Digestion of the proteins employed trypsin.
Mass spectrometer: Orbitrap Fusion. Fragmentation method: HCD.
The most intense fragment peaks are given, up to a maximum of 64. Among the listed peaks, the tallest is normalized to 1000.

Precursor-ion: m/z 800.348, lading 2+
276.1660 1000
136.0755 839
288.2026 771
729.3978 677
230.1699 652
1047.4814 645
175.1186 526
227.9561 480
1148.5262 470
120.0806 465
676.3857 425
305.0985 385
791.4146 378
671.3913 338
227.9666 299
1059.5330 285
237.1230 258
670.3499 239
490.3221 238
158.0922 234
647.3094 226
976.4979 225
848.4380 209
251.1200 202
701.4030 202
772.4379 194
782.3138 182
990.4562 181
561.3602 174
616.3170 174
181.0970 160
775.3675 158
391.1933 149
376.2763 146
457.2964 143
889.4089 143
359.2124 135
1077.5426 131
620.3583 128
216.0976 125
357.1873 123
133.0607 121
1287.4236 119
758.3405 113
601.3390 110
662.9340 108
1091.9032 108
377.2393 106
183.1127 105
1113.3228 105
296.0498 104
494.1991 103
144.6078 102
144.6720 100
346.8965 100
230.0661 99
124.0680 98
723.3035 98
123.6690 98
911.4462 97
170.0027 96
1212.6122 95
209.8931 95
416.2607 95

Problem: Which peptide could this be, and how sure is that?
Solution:
- (ac)-MMFTGTNQQQDTR (0.99)

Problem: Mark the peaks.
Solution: 276.17: y2; 1047.48: y9; 175.12: y1; 1148.53: y10; 120.08: immonium F; 305.10: b2; 158.09: y1-17; 647.31: y5; 990.46: y8; 775.37: y6; 391.19: y3; 889.41: y7; 758.34: y6-17